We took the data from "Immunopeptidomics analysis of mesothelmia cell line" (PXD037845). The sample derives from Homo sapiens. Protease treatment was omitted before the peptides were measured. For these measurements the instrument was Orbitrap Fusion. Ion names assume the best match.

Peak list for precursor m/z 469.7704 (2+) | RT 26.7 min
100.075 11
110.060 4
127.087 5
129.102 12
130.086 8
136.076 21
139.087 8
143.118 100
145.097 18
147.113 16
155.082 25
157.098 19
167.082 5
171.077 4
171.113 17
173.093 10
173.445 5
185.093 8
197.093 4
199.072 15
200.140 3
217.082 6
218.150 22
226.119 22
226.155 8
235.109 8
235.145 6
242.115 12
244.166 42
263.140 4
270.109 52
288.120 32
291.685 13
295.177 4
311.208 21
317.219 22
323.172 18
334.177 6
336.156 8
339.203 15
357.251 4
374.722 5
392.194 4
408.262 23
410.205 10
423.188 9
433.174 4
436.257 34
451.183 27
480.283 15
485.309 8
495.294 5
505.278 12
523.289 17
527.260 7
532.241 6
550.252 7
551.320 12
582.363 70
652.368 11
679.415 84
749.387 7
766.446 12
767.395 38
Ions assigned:
y1 +K: 147.113
y2 +P: 244.166
y3 +I: 357.251
y5 +GA: 485.309
y6 +P: 582.363
y6 2+: 291.685
y7 +P: 679.415
y8 +S: 766.446
b2 +AT: 173.093
y1-H2O: 129.102
y1-NH3: 130.086
y2-H2O: 226.155
y8-H2O 2+: 374.722
b2-H2O: 155.082
b3-H2O: 242.115
a2: 145.097
internal PGA: 226.119
internal PPGA: 323.172
internal PGAI: 339.203
internal PPGAI: 436.257
Best match: ATSPPGAIPK, probability 0.99
Modified residues: none
Chemical formula: C42H71N11O13
Calculated mass: 937.5233 Da
Matched intensity: 41%
Cleavages seen: 7 of 9
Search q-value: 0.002
Protein match: Transforming acidic coiled-coil-containing protein 3 (TACC3, Q9Y6A5)
Taxon: Homo sapiens
Precursor neutral mass: 937.526 Da
Looks chimeric with: AVDTAYVAK, 2+, precursor 469.25. Ions: b2 171.113, y2 218.150, y3 317.219, y4 480.283, y5 551.320, y6 652.368, y7 767.395